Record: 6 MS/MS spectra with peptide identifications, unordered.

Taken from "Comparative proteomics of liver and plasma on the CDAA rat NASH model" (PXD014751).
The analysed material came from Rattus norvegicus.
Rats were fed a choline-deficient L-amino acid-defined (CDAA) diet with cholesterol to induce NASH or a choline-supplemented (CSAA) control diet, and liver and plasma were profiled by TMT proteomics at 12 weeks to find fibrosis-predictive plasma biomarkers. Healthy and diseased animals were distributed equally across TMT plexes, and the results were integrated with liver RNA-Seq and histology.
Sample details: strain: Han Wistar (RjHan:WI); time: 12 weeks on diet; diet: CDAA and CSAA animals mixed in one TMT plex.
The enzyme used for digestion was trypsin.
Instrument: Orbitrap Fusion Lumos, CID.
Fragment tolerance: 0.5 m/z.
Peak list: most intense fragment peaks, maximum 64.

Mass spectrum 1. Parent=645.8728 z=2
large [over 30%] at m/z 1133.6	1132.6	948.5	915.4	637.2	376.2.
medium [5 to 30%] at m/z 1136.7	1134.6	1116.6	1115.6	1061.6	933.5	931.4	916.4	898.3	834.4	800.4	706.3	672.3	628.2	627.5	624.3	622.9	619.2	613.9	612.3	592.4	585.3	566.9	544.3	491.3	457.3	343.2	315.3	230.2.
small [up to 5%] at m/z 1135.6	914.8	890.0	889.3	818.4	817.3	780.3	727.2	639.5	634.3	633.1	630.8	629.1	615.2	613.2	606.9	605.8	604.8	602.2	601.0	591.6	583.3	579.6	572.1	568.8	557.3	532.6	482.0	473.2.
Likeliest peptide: [TMT6plex]-LNQSQDK[TMT6plex], 0.99
Fragment annotation:
mz,ion
315.3,a1
343.2,b1
376.2,y1
457.3,b2
473.2,y2-18
491.3,y2
557.3,a3
585.3,b3
602.2,y3-17
619.2,y3
637.2,parent-18(2+)
672.3,b4
706.3,y4
800.4,b5
817.3,y5-17
834.4,y5
898.3,b6-17
915.4,b6
916.4,b6 13C
931.4,y6-17
948.5,y6

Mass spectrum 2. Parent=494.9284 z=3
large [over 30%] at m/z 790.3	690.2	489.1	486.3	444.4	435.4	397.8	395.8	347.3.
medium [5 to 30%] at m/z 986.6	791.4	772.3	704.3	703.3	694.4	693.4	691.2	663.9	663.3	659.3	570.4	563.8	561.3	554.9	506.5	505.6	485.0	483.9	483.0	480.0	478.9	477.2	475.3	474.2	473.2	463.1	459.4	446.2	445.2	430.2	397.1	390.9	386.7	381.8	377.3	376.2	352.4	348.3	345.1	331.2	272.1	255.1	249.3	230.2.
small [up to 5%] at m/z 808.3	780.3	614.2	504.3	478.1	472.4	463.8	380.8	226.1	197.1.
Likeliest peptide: [TMT6plex]-SQEESPVPQPR, 0.98
Fragment annotation:
mz,ion
249.3,y4(2+)
255.1,y2-17
272.1,y2
347.3,y6(2+)
386.7,b5-18(2+)
390.9,y7(2+)
395.8,b5(2+)
435.4,b6-18(2+)
444.4,b6(2+)
485.0,b7-18(2+)
489.1,parent-18(3+)
693.4,y6
694.4,y6 13C
703.3,b4
704.3,b4 13C
780.3,y7
790.3,b5
791.4,b5 13C
986.6,b7

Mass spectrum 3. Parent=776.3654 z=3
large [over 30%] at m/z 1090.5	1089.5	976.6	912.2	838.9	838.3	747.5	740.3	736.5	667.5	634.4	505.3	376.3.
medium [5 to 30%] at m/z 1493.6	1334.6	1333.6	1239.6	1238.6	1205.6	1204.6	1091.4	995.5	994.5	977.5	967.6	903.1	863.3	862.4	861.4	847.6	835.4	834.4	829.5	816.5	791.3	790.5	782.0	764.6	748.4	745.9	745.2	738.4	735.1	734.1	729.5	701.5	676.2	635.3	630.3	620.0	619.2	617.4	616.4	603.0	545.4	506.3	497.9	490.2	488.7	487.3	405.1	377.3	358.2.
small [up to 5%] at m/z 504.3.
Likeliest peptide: [TMT6plex]-QSGQC[Carbamidomethyl]ADIDEC[Carbamidomethyl]SLEEK[TMT6plex], 0.99
Fragment annotation:
mz,ion
358.2,b1
376.3,y1
377.3,y1 13C
487.3,y2-18
497.9,y6(2+)
505.3,y2
506.3,y2 13C
545.4,b8(2+)
603.0,b9(2+)
616.4,y3-18
620.0,y8(2+)
630.3,b4
634.4,y3
635.3,y3 13C
667.5,b10(2+)
676.2,y9(2+)
729.5,y4-18
734.1,y10(2+)
738.4,b11-18(2+)
747.5,y4
748.4,y4 13C
782.0,b12-18(2+)
816.5,y5-18
834.4,y5
835.4,y5 13C
838.3,b13-18(2+)
847.6,b13(2+)
861.4,b6
862.4,b6 13C
903.1,b14-18(2+)
912.2,b14(2+)
967.6,b15-18(2+)
976.6,b15(2+)
994.5,y6
995.5,y6 13C
1089.5,b8
1090.5,b8 13C
1204.6,b9
1205.6,b9 13C
1238.6,y8
1239.6,y8 13C
1333.6,b10
1334.6,b10 13C
1493.6,b11

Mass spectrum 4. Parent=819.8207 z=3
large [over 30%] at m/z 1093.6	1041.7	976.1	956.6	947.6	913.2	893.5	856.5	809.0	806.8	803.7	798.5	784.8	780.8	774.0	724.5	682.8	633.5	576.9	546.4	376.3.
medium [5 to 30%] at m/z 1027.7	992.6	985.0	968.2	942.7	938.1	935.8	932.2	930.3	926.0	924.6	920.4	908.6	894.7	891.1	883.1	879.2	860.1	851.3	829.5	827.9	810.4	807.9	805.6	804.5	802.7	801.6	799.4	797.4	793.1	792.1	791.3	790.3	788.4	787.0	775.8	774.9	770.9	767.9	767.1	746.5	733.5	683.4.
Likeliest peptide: [TMT6plex]-ALLLPDHYLVTVM[Oxidation]LSGIK[TMT6plex], 0.99
Fragment annotation:
mz,ion
376.3,y1
546.4,y3
576.9,b8(2+)
633.5,y4 or b9(2+)
682.8,b10(2+)
733.5,b11(2+)
746.5,y5
803.7,y12(2+)
856.5,b13(2+)
893.5,y6
894.7,y6 13C
913.2,b14(2+)
956.6,b15(2+)
976.1,b16-18(2+)
985.0,b16(2+)
992.6,y7
1041.7,b17(2+)
1093.6,y8

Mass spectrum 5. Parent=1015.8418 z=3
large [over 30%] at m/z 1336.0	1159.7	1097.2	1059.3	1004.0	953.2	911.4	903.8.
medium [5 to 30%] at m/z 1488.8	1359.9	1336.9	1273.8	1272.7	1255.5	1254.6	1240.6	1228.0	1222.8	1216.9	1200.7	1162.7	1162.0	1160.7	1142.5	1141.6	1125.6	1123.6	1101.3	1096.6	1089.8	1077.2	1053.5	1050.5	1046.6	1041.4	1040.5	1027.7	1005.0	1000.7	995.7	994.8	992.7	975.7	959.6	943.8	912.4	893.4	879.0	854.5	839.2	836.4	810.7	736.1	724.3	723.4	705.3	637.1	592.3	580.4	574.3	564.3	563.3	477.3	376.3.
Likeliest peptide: [TMT6plex]-YGLPDSLAILSEMGEVTEGMMDTK[TMT6plex], 0.99
Fragment annotation:
mz,ion
376.3,y1
477.3,y2
563.3,b3
564.3,b3 13C
574.3,y3-18
592.3,y3
723.4,y4
724.3,y4 13C
736.1,b12-18(2+)
810.7,b13(2+)
836.4,y5-18
839.2,b14(2+)
854.5,y5
893.4,y6-18
903.8,b15(2+)
911.4,y6
912.4,y6 13C
943.8,y15(2+) or b16-18(2+)
953.2,b16(2+)
975.7,b7
1000.7,y16(2+)
1004.0,b17(2+)
1040.5,y7
1041.4,y7 13C
1046.6,b8
1059.3,b18-18(2+)
1096.6,b19(2+)
1123.6,y8-18
1141.6,y8 or b9-18
1159.7,b9
1160.7,b9 13C
1162.0,b20(2+)
1240.6,y9
1272.7,b10
1273.8,b10 13C
1336.0,b23(2+)
1359.9,b11
1488.8,b12

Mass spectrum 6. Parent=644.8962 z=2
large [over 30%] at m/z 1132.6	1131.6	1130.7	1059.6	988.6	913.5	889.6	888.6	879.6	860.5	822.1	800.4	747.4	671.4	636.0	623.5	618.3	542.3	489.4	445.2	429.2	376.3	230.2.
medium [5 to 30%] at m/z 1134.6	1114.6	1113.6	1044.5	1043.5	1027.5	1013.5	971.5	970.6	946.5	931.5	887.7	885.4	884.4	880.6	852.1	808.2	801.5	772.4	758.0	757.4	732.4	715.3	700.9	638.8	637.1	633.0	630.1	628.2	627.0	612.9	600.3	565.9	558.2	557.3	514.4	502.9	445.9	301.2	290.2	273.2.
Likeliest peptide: [TMT6plex]-AQLEEIK[TMT6plex], 0.98
Fragment annotation:
mz,ion
273.2,a1
301.2,b1
376.3,y1
429.2,b2
489.4,y2
514.4,a3
542.3,b3
600.3,y3-18
618.3,y3
636.0,parent-18(2+)
671.4,b4
747.4,y4
772.4,a5
800.4,b5
801.5,b5 13C
860.5,y5
913.5,b6
970.6,y6-18
988.6,y6